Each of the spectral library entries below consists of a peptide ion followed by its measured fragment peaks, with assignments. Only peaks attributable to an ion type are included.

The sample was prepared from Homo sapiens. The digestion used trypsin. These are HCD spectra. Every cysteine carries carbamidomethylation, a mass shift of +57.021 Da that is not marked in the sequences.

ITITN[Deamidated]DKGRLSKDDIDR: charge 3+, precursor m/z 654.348
175.12; 7026 (y(1)+) | 187.14; 10000 (a(2)+) |
197.13; 3159 (b(2)-H2O+) | 215.14; 7222 (b(2)+) |
310.21; 1187 (b(3)-H2O+) | 403.23; 3315 (y(3)+) |
518.25; 1219 (y(4)+) | 545.28; 2094 (y(14)+++) |
582.97; 1100 (y(15)+++) | 616.65; 955 (y(16)+++) |
651.86; 5679 (y(11)++) | 709.37; 7339 (y(12)++) |
766.88; 5264 (y(13)++) | 808.40; 2389 (y(14)-H2O++) |
808.89; 699 (y(14)-NH3++) | 817.41; 9326 (y(14)++) |
865.44; 970 (y(15)-NH3++) | 873.95; 7207 (y(15)++) |
915.97; 942 (y(16)-NH3++) | 924.48; 4846 (y(16)++)
How sure: 0.99

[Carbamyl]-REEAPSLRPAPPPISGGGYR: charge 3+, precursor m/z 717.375
157.11; 201 (y(1)-H2O+) | 158.09; 672 (y(1)-NH3+) |
175.12; 1543 (y(1)+) | 378.18; 205 (y(3)-NH3+) |
441.18; 709 (b(3)-NH3+) | 452.24; 766 (y(9)++) |
452.74; 786 (y(9)++ iso1) | 458.20; 193 (b(3)+) |
483.24; 797 (b(8)-NH3++) | 491.75; 1129 (b(8)++) |
500.76; 1248 (y(10)++) | 509.25; 213 (y(5)+) |
529.24; 215 (b(4)+) | 567.29; 415 (b(10)-NH3++) |
575.80; 339 (b(10)++) | 576.30; 349 (y(12)-NH3++) |
596.28; 233 (y(6)+) | 711.70; 10000 (prec-NH3+++) |
713.31; 244 (b(6)+) | 806.42; 667 (y(8)+) |
809.38; 320 (b(7)-NH3+) | 811.44; 1442 (y(16)++) |
846.96; 721 (y(17)++) | 847.46; 1226 (y(17)++ iso1) |
903.47; 1071 (y(9)+) | 976.01; 736 (y(19)++) |
976.50; 1098 (y(19)++ iso1) | 1000.52; 1448 (y(10)+) |
1133.56; 292 (b(10)-NH3+) | 1168.61; 2651 (y(12)+)
How sure: 0.99